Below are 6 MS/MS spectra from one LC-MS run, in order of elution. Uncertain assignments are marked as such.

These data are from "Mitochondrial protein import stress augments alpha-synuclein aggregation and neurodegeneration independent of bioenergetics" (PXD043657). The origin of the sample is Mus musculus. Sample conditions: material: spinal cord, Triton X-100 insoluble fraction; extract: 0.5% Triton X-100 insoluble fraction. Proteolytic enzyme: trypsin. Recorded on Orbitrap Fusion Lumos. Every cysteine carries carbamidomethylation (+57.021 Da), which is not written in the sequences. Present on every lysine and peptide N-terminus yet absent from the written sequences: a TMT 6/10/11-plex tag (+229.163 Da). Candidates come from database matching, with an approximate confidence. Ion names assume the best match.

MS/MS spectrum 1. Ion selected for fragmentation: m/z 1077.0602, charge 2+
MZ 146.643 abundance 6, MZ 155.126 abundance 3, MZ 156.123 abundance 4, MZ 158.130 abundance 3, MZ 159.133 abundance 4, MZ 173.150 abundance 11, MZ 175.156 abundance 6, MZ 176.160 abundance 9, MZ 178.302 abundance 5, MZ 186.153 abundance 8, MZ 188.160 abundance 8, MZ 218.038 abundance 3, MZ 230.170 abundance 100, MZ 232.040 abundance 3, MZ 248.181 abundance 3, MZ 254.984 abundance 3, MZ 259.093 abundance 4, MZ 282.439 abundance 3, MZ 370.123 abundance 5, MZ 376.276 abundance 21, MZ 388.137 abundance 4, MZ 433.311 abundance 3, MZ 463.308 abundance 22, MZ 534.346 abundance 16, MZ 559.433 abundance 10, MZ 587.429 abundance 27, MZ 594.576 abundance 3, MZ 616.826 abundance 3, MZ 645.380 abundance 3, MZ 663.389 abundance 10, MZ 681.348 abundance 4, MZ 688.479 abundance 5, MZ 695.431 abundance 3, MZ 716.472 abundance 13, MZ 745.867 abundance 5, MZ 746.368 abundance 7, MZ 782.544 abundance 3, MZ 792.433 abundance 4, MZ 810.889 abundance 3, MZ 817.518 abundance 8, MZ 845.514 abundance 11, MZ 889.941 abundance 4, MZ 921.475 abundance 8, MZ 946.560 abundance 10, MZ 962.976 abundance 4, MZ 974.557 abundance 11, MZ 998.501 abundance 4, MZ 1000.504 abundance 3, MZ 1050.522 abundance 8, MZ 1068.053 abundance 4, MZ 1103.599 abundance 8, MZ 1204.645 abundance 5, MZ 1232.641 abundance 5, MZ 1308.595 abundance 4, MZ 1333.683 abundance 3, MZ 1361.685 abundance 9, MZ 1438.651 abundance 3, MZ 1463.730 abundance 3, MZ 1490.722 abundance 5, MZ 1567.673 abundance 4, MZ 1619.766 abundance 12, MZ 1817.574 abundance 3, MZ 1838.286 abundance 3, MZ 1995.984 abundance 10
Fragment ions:
- 376.276: y1 +K
- 463.308: y2 +S
- 534.346: y3 +A
- 663.389: y4 +E
- 792.433: y5 +E
- 921.475: y6 +E
- 1050.522: y7 +E
- 1308.595: y9 +EE
- 587.429: b1 +K
- 716.472: b2 +E
- 845.514: b3 +E
- 974.557: b4 +E
- 1103.599: b5 +E
- 1232.641: b6 +E
- 616.826: b6^2
- 1361.685: b7 +E
- 681.348: b7^2
- 1490.722: b8 +E
- 745.867: b8^2
- 1619.766: b9 +E
- 645.380: y4-H2O
- 559.433: a1
- 688.479: a2
- 817.518: a3
- 946.560: a4
- 1204.645: a6
- 1333.683: a7
- 1068.053: precursor-H2O^2
- 259.093: internal-EE
- 370.123: internal-EEE-H2O
- 388.137: internal-EEE
- 230.170: cleaved tag
- 746.368: b8^2 iso1
Shortlist:
- KEEEEEEEEASK - confident, 99%
PTMs: only the fixed ones | Measured neutral mass: 2152.106 Da

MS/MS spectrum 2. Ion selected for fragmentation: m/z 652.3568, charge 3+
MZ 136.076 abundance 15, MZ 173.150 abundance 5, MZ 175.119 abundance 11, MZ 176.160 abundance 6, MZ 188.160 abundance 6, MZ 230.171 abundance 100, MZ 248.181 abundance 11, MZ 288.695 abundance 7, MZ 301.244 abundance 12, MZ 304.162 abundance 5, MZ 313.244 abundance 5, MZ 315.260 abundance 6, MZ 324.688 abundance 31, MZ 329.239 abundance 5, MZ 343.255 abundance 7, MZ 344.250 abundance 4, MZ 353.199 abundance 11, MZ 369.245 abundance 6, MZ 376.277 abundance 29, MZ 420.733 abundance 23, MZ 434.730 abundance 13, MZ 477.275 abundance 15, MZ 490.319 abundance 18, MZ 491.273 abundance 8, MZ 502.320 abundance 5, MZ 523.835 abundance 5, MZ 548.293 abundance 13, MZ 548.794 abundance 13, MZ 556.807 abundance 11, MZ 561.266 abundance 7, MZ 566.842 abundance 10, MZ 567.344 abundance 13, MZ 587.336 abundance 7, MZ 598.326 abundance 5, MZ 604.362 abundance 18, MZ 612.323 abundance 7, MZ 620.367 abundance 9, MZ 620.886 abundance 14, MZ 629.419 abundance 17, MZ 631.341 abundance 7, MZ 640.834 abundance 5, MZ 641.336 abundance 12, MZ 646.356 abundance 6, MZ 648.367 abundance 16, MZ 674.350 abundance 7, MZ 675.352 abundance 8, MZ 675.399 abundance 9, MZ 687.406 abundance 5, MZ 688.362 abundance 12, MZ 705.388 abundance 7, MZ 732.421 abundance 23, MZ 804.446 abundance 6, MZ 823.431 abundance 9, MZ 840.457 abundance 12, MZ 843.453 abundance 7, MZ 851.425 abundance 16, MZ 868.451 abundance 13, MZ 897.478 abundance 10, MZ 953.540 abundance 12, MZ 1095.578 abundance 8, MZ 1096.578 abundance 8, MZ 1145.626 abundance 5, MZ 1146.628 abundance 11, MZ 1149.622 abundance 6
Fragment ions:
- 376.277: y1 +K
- 490.319: y2 +N
- 604.362: y3 +N
- 675.399: y4 +A
- 732.421: y5 +G
- 648.367: b3 +RFD
- 324.688: b3^2
- 705.388: b4 +G
- 353.199: b4^2
- 868.451: b5 +Y
- 434.730: b5^2
- 491.273: b6^2 +L
- 1095.578: b7 +N
- 548.293: b7^2
- 612.323: b8^2 +Q
- 640.834: b9^2 +G
- 587.336: y3-NH3
- 843.453: y6-NH3
- 631.341: b3-NH3
- 688.362: b4-NH3
- 851.425: b5-NH3
- 620.367: a3
- 840.457: a5
- 646.356: precursor-H2O^3
- 136.076: immonium Y
- 230.171: cleaved tag
- 548.794: b7^2 iso1
- 1096.578: b7 iso1
Shortlist:
- RFDGYLNQGANNK - confident, 99%
PTMs: only the fixed ones | Measured neutral mass: 1954.049 Da

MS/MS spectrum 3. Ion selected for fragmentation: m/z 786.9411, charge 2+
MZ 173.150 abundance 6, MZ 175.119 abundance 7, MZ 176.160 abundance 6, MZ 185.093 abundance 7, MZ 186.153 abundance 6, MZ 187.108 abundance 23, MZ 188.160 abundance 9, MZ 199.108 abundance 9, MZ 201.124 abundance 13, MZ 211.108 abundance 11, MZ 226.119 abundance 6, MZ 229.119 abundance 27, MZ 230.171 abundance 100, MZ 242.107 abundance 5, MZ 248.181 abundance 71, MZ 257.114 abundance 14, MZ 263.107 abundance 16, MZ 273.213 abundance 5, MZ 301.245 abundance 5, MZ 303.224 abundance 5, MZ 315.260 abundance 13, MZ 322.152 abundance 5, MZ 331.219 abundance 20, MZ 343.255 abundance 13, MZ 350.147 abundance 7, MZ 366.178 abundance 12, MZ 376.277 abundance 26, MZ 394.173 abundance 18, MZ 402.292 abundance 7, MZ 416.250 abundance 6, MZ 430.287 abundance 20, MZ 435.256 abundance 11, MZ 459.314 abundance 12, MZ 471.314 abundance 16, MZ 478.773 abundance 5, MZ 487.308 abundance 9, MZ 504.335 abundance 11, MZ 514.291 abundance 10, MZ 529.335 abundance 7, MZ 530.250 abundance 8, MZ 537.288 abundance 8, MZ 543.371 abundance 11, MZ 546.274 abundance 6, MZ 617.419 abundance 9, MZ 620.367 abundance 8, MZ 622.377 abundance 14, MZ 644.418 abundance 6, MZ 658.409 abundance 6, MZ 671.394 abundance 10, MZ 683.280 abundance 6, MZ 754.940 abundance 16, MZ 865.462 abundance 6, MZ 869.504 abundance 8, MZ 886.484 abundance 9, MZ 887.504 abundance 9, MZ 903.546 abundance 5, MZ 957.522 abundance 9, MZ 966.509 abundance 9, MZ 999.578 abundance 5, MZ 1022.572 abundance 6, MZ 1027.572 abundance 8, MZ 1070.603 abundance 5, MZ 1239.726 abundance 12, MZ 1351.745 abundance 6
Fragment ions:
- 376.277: y1 +K
- 331.219: b1 +T
- 430.287: b2 +V
- 543.371: b3 +I
- 644.418: b4 +T
- 887.504: b6 +NE
- 459.314: y2-CH4SO
- 622.377: y3-CH4SO
- 865.462: y5-CH4SO
- 966.509: y6-CH4SO
- 303.224: a1
- 402.292: a2
- 754.940: precursor-CH4SO^2
- 230.171: cleaved tag
Shortlist:
- TVITNEYM[+15.9949]K - fairly confident, 90%
PTMs: oxidation on M8 | Measured neutral mass: 1571.868 Da
Another precursor seems to contribute: LQAENTALQK (2+, m/z 787.47): b2 471.314, y2 504.335, y3 617.419, b4 671.394, b6 886.484, y6 903.546, b7 957.522, b8 1070.603

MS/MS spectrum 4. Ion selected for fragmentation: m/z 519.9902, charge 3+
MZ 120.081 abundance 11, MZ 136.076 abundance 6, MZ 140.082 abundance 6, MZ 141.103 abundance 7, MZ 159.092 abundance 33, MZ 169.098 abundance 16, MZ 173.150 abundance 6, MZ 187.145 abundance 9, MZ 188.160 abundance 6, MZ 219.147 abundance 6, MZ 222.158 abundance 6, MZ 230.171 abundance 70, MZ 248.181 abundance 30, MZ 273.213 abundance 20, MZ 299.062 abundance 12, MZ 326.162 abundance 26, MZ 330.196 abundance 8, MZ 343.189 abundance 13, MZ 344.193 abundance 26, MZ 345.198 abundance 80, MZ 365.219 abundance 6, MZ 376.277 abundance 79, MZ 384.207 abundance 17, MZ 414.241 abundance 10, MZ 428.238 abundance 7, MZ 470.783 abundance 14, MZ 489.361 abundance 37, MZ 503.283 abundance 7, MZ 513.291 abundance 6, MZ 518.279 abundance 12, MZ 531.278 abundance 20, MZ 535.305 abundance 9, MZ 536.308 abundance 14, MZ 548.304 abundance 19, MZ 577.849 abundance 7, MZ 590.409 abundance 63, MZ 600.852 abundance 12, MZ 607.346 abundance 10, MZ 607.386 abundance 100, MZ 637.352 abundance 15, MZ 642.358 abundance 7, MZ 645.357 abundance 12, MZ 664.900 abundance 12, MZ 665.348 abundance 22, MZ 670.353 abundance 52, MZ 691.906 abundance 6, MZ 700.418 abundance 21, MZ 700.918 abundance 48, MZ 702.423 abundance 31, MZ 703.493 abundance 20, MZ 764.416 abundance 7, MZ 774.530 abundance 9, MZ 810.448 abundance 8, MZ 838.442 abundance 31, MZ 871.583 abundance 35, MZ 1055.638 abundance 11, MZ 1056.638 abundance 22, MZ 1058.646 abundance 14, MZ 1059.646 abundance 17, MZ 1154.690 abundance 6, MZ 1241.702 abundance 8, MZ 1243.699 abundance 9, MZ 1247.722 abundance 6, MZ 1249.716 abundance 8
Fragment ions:
- 376.277: y1 +K
- 489.361: y2 +I
- 590.409: y3 +T
- 703.493: y4 +I
- 774.530: y5 +A
- 871.583: y6 +P
- 607.386: y8^2 +WR
- 345.198: b1 +D
- 531.278: b2 +W
- 344.193: b3^2 +R
- 428.238: b5^2 +PA
- 535.305: b7^2 +IT
- 670.353: b3-NH3
- 384.207: b4-NH3^2
- 838.442: b5-NH3
- 503.283: a2
- 141.103: internal-PA-CO
- 169.098: internal-PA
- 343.189: internal-WR
- 159.092: immonium W
- 230.171: cleaved tag
Shortlist:
- DWRPAITIK - confident, 99%
PTMs: only the fixed ones | Measured neutral mass: 1556.949 Da

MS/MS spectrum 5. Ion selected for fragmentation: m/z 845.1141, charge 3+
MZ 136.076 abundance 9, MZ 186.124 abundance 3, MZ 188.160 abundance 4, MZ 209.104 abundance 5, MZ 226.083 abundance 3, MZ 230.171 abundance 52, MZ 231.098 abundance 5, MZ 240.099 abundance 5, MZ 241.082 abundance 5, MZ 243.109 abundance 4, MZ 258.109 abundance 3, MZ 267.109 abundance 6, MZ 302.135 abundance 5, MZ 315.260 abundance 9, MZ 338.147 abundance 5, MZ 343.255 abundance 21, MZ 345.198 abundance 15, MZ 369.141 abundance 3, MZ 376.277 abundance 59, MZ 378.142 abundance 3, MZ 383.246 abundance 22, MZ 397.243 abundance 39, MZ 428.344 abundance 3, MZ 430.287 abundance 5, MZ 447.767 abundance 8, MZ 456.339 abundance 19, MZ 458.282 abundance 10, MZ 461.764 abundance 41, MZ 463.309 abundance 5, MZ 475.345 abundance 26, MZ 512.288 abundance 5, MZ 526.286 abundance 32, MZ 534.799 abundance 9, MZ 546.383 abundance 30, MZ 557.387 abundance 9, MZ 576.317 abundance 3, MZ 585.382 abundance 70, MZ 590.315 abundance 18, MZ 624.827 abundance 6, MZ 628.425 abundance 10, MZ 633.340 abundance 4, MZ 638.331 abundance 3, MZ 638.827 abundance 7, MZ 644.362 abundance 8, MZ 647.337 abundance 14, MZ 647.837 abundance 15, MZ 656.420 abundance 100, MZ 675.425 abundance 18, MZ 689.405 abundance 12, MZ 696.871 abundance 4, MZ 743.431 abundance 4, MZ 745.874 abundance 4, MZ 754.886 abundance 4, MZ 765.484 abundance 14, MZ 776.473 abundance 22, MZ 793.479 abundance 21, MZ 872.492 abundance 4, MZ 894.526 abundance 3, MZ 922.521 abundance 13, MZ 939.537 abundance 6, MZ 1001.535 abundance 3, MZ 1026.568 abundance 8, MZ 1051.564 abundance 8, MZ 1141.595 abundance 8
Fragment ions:
- 376.277: y1 +K
- 475.345: y2 +V
- 546.383: y3 +A
- 675.425: y4 +E
- 776.473: y5 +T
- 939.537: y6 +Y
- 1026.568: y7 +S
- 1141.595: y8 +D
- 343.255: b1 +L
- 456.339: b2 +L
- 585.382: b3 +E
- 656.420: b4 +A
- 793.479: b5 +H
- 397.243: b5^2
- 922.521: b6 +E
- 461.764: b6^2
- 1051.564: b7 +E
- 526.286: b7^2
- 590.315: b8^2 +Q
- 647.337: b9^2 +N
- 696.871: b10^2 +V
- 638.331: b9-H2O^2
- 638.827: b9-NH3^2
- 745.874: b11-NH3^2
- 315.260: a1
- 428.344: a2
- 557.387: a3
- 628.425: a4
- 765.484: a5
- 894.526: a6
- 209.104: internal-AH
- 231.098: internal-TE
- 240.099: internal-EQ-H2O
- 243.109: internal-QN
- 258.109: internal-EQ
- 267.109: internal-HE
- 302.135: internal-VDS
- 338.147: internal-EAH
- 136.076: immonium Y
- 230.171: cleaved tag
- 647.837: b9^2 iso1
Shortlist:
- LLEAHEEQNVDSYTEAVK - confident, 99%
PTMs: only the fixed ones | Measured neutral mass: 2532.320 Da

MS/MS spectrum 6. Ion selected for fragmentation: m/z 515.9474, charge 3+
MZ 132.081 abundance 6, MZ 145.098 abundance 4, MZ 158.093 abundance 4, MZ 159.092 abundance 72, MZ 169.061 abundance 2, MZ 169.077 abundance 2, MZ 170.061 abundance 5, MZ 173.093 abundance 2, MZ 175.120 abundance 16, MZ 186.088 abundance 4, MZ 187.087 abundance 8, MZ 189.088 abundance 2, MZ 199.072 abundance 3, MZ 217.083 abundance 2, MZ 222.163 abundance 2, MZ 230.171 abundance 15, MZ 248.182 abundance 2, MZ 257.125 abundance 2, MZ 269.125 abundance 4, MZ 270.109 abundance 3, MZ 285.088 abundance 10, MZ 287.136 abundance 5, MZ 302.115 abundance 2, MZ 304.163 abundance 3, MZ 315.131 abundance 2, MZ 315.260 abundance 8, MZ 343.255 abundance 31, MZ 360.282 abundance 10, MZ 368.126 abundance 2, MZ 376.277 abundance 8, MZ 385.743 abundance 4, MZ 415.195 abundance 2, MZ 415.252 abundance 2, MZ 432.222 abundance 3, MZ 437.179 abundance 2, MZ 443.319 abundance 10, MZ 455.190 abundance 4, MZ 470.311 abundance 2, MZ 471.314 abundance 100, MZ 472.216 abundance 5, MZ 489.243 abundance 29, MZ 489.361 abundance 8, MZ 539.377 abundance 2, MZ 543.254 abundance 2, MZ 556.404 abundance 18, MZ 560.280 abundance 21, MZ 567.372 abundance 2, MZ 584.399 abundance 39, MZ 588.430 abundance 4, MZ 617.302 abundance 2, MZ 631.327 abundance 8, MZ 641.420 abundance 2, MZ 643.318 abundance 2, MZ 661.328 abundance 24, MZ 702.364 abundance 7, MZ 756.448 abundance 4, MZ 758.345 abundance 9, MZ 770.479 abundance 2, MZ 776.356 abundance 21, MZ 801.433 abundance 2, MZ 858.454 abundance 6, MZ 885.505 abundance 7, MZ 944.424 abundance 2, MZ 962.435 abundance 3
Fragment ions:
- 175.120: y1 +R
- 304.163: y2 +E
- 432.222: y3 +Q
- 489.243: y4 +G
- 560.280: y5 +A
- 661.328: y6 +T
- 776.356: y7 +D
- 962.435: y8 +W
- 343.255: b1 +L
- 471.314: b2 +Q
- 584.399: b3 +I
- 770.479: b4 +W
- 885.505: b5 +D
- 158.093: y1-NH3
- 287.136: y2-NH3
- 415.195: y3-NH3
- 472.216: y4-NH3
- 543.254: y5-NH3
- 643.318: y6-H2O
- 758.345: y7-H2O
- 944.424: y8-H2O
- 567.372: b3-NH3
- 315.260: a1
- 443.319: a2
- 556.404: a3
- 145.098: internal-TA-CO
- 173.093: internal-TA
- 186.088: internal-GQ
- 189.088: internal-DT-CO
- 199.072: internal-DT-H2O
- 217.083: internal-DT
- 257.125: internal-AGQ
- 302.115: internal-WD
- 315.131: internal-GQE
- 159.092: immonium W
- 230.171: cleaved tag
Shortlist:
- LQIWDTAGQER - tentative, 45%
- LQLWDTAGQER - tentative, 45%
Measured neutral mass: 1544.820 Da